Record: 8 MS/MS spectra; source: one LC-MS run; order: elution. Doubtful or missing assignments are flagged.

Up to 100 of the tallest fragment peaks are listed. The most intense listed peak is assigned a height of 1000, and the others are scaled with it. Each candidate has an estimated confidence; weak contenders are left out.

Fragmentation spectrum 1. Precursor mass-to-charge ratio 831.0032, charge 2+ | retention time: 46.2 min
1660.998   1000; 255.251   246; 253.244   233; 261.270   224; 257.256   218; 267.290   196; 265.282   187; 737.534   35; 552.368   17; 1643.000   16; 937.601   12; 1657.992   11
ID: (+304.21)-K(+304.21)AEGDTK(+304.21)
Match confidence: 0.90
Alternatives: n/a
Modifications: a TMTpro tag on the N-terminus, a TMTpro tag on K1 and a TMTpro tag on K7
Molecular formula: C54[13C]21H128N12[15N]6O22
Explained intensity: 43%
Bonds covered: 2 of 6
Residues whose order the peaks leave open: K1-E3, G4-D5, T6-K7
Peak identities:
552.368 → y2
937.601 → b3
1660.998 → parent

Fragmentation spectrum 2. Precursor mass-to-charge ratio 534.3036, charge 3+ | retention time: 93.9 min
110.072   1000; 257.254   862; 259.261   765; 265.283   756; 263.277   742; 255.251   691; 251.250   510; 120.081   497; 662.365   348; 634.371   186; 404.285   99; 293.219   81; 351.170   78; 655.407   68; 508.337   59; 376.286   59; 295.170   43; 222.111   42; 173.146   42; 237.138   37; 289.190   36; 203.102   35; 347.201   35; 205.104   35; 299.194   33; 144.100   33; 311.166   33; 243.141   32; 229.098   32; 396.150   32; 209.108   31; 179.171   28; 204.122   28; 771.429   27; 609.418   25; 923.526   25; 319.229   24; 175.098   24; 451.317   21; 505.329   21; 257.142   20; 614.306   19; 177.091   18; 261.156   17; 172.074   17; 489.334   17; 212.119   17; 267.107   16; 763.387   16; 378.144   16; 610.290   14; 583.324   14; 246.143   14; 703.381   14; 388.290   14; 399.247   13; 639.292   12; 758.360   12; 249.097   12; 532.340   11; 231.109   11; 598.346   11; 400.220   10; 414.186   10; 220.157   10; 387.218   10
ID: (+304.21)-VEEHFFGK(+304.21)
Match confidence: 0.95
Alternatives: n/a
Modifications: a TMTpro tag on the N-terminus and a TMTpro tag on K8
Molecular formula: C63[13C]14H115N13[15N]4O19
Explained intensity: 30%
Bonds covered: 6 of 7
Protein: Aminopeptidase (Erap1, A0A9J7FHF3)
Taxon: Cricetulus griseus
Residues whose order the peaks leave open: none
Peak identities:
451.317 → y1
508.337 → y2
655.407 → y3
404.285 → b1
662.365 → b3
400.220 → b4++
376.286 → a1
505.329 → a2
634.371 → a3
396.150 → int EEH
110.072 → immonium H
120.081 → immonium F

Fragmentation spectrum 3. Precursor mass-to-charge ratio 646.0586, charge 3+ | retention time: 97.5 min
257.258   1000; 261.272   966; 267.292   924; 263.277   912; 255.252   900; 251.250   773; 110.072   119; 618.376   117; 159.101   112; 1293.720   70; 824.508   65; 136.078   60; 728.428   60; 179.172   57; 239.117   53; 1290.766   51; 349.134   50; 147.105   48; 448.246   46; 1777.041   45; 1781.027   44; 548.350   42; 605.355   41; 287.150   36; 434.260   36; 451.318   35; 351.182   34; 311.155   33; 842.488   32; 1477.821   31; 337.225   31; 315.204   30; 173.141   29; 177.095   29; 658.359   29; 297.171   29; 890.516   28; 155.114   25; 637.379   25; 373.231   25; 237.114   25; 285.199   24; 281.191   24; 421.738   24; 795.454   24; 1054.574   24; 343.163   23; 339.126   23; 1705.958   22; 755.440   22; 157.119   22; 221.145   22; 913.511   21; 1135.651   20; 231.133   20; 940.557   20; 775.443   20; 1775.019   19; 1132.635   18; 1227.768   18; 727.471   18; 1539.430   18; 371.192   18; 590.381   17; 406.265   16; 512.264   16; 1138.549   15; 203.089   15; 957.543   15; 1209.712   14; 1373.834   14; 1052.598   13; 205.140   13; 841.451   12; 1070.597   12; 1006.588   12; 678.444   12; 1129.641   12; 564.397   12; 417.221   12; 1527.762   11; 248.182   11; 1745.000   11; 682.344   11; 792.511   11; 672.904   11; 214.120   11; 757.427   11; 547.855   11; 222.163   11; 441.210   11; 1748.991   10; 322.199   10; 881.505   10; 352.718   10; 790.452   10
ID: (+304.21)-EK(+304.21)LDDYIK(+304.21)
Match confidence: 0.90
Alternatives: n/a
Modifications: a TMTpro tag on the N-terminus, a TMTpro tag on K2 and a TMTpro tag on K8
Molecular formula: C70[13C]21H149N13[15N]6O25
Explained intensity: 4%
Bonds covered: 6 of 7
Residues whose order the peaks leave open: L3-D4
Peak identities:
451.318 → y1
564.397 → y2
727.471 → y3
842.488 → y4
1070.597 → y6
434.260 → b1
1209.712 → b5
605.355 → b5++
1052.598 → y6-H2O
406.265 → a1
136.078 → immonium Y
Probably mixed in: (+304.21)-ALEHSALAINYK(+304.21) (3+, m/z 646.71): b3 618.376, y3 728.428, b4 755.440, b6 913.511

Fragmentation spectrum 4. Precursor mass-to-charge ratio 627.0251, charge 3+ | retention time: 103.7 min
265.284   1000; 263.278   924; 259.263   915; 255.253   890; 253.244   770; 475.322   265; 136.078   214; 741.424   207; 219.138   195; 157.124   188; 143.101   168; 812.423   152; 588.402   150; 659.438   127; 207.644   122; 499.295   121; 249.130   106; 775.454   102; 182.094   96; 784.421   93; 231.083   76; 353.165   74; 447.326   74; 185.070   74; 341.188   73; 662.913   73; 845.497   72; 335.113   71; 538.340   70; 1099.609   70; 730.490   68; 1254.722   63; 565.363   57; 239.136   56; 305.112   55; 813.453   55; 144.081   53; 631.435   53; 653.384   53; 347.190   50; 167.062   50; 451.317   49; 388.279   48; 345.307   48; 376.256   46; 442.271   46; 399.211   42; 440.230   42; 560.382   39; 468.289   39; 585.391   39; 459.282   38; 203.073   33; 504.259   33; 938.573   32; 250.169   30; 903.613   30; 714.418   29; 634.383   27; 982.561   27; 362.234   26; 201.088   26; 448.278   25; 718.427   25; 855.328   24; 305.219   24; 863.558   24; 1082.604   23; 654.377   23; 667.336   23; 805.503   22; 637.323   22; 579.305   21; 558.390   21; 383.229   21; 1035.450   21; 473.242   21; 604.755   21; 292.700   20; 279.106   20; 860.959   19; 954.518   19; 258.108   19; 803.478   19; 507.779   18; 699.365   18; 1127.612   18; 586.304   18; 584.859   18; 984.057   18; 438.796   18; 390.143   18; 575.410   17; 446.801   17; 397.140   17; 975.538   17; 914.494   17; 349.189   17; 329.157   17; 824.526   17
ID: (+304.21)-HGLEAIGIMDSK(+304.21)
Match confidence: 0.90
Alternatives: n/a
Modifications: a TMTpro tag on the N-terminus and a TMTpro tag on K12
Molecular formula: C70[13C]14H141N17[15N]4O24S
Explained intensity: 6%
Bonds covered: 8 of 11
Residues whose order the peaks leave open: L3-E4, A5-I6, D10-S11
Peak identities:
451.317 → y1
653.384 → y3
784.421 → y4
954.518 → y6
442.271 → b1
499.295 → b2
741.424 → b4
982.561 → b7

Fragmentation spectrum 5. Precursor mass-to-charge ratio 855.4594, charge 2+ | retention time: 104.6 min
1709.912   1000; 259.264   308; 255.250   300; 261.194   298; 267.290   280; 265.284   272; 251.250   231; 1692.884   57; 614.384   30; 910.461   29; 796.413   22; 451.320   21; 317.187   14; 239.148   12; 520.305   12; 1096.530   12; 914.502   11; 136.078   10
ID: (+304.21)-SQFENWYK(+304.21)
Match confidence: 0.90
Alternatives: n/a
Modifications: a TMTpro tag on the N-terminus and a TMTpro tag on K8
Molecular formula: C68[13C]14H118N14[15N]4O21
Explained intensity: 39%
Bonds covered: 5 of 7
Residues whose order the peaks leave open: S1-Q2, F3-E4
Peak identities:
451.320 → y1
614.384 → y2
914.502 → y4
520.305 → b2
796.413 → b4
910.461 → b5
1096.530 → b6
1709.912 → parent
136.078 → immonium Y

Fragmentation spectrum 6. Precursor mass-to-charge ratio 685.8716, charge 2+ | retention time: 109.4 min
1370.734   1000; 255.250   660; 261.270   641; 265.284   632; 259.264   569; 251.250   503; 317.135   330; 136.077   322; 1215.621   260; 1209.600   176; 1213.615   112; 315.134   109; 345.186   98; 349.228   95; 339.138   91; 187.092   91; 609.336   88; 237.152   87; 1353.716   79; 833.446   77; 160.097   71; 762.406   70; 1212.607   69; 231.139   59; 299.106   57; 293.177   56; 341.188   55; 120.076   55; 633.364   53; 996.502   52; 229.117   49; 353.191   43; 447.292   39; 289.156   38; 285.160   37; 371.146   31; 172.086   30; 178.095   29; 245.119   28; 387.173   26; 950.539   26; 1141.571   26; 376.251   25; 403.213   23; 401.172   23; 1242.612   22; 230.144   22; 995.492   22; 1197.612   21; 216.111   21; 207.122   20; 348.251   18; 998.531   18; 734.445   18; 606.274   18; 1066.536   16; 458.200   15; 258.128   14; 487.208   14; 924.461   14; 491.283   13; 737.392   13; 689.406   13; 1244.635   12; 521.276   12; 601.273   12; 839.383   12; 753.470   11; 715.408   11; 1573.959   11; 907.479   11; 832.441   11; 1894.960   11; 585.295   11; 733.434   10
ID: (+304.21)-AAWEAYLSR
Match confidence: 0.90
Alternatives: n/a
Modifications: a TMTpro tag on the N-terminus
Molecular formula: C57[13C]7H96N14[15N]2O17
Explained intensity: 24%
Bonds covered: 6 of 8
Protein: Uridine 5'-monophosphate synthase (Umps, G3GSP0)
Taxon: Cricetulus griseus
Residues whose order the peaks leave open: L7-R9
Peak identities:
609.336 → y5
924.461 → y7
995.492 → y8
376.251 → b1
447.292 → b2
633.364 → b3
762.406 → b4
833.446 → b5
996.502 → b6
521.276 → y4-NH3
348.251 → a1
1370.734 → parent
136.077 → immonium Y

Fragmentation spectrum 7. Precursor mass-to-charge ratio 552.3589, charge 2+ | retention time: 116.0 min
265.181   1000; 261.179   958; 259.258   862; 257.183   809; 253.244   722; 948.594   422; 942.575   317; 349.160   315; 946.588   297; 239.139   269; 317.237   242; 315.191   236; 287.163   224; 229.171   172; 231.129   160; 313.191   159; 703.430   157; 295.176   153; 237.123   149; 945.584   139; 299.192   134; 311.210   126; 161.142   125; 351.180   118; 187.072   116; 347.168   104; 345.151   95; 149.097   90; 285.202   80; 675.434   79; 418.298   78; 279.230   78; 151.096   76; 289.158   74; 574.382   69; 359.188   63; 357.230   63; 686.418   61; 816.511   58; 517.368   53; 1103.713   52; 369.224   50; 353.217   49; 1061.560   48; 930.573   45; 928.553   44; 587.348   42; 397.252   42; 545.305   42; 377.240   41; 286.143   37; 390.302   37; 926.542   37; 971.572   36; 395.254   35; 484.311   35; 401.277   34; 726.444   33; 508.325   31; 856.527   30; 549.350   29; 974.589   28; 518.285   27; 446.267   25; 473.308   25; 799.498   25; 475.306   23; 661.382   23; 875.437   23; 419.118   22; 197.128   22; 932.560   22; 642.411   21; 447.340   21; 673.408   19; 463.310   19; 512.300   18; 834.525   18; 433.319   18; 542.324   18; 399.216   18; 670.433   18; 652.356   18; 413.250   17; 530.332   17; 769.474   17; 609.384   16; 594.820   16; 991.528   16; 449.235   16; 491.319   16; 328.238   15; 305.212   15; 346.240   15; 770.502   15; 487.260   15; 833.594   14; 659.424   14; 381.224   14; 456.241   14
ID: (+304.21)-LVGELLR
Match confidence: 0.45
Alternatives: (+304.21)-LVGEIIR 0.45
I/L variants: identical fragment masses.
Peak identities under the best match:
530.332 → y4
587.348 → y5
686.418 → y6
418.298 → b1
517.368 → b2
574.382 → b3
703.430 → b4
816.511 → b5
390.302 → a1
675.434 → a4
1103.713 → parent
305.212 → intact tag

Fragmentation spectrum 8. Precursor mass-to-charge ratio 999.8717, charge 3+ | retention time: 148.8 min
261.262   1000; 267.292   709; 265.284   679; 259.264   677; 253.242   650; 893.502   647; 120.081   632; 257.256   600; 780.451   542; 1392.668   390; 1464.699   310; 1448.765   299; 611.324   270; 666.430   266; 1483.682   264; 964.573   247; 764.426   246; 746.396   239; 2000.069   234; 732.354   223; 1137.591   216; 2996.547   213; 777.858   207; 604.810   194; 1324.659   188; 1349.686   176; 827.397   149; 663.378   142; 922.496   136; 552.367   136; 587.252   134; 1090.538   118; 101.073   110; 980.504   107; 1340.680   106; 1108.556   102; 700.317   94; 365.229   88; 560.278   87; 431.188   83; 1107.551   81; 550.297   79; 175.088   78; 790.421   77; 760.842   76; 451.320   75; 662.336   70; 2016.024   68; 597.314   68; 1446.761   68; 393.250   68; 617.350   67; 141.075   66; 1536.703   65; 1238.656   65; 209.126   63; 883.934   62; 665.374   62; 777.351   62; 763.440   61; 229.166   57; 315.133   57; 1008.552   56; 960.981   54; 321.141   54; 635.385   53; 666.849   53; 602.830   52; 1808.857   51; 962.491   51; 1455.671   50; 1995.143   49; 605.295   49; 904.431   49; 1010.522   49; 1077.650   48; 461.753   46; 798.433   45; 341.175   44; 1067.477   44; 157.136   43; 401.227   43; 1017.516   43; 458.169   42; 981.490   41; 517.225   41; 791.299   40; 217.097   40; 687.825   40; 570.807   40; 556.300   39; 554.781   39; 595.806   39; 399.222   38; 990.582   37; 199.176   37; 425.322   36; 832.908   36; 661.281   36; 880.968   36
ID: (+304.21)-GSPAEFSQLQVDDEILAINNTK(+304.21)
Match confidence: 0.99
Alternatives: n/a
Modifications: a TMTpro tag on the N-terminus and a TMTpro tag on K22
Molecular formula: C119[13C]14H215N29[15N]4O44
Explained intensity: 21%
Bonds covered: 11 of 21
Residues whose order the peaks leave open: G1-A4, F6-S7, L9-Q10, D12-I15, A17-I18
Peak identities:
451.320 → y1
552.367 → y2
780.451 → y4
964.573 → y6
1077.650 → y7
617.350 → b4
746.396 → b5
980.504 → b7
1108.556 → b8
1349.686 → b10
1448.765 → b11
2000.069 → y15-H2O
962.491 → b7-H2O
1090.538 → b8-H2O
2016.024 → b16-H2O
120.081 → immonium F

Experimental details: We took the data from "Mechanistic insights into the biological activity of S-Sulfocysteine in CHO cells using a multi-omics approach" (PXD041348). This one is from Cricetulus griseus. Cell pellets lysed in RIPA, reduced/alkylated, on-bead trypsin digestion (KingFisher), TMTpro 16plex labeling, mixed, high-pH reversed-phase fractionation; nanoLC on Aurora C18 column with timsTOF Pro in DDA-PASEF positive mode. Sample conditions: run type: fraction series; strain: CHO-K1 GS; material: cells; extract: tryptic peptides, high pH reversed-phase fraction; fraction: fraction 3. The sample was digested using trypsin. Note that the instrument was timsTOF Pro.